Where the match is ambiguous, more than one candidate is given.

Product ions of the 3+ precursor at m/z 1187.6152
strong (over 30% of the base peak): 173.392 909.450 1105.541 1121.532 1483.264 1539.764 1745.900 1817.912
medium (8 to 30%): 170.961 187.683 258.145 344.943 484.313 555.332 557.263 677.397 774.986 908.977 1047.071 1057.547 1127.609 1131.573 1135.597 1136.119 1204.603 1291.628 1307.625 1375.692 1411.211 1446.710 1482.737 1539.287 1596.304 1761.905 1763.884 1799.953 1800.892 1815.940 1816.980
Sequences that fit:
1. AVSLLNAAAGN(-nh3)GIAHTMVAPALNLSVPM(ox)WGLSGTEK (15%)
2. AVSLLNAAAGN(-nh3)GIAHTM(ox)VAPALNLSVPMWGLSGTEK (15%)
Measured neutral mass: 3559.824 Da
Explained peaks (first sequence):
ion	m/z
b3	258.145
b5	484.313
y10	1121.532
b24 2+	1127.609
b13	1135.597
y23-H2O 2+	1204.603
y12	1307.625
y27 2+	1375.692
y28 2+	1411.211
y29 2+	1446.710
y31 2+	1539.287
b19	1745.900
y17	1815.940

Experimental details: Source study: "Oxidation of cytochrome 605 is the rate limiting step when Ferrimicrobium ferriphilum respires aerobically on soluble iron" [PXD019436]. Derived from Ferrimicrobium acidiphilum DSM 19497. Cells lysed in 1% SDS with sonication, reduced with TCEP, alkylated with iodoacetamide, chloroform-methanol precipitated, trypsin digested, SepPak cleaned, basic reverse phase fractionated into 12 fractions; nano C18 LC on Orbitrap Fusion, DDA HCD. Experimental condition: run type: fraction series; strain: DSM 19497; material: cells; fraction: basic reverse phase fraction 07. The peptides come from proteins digested with trypsin. The measurements used Orbitrap Fusion as the mass spectrometer and HCD for fragmentation.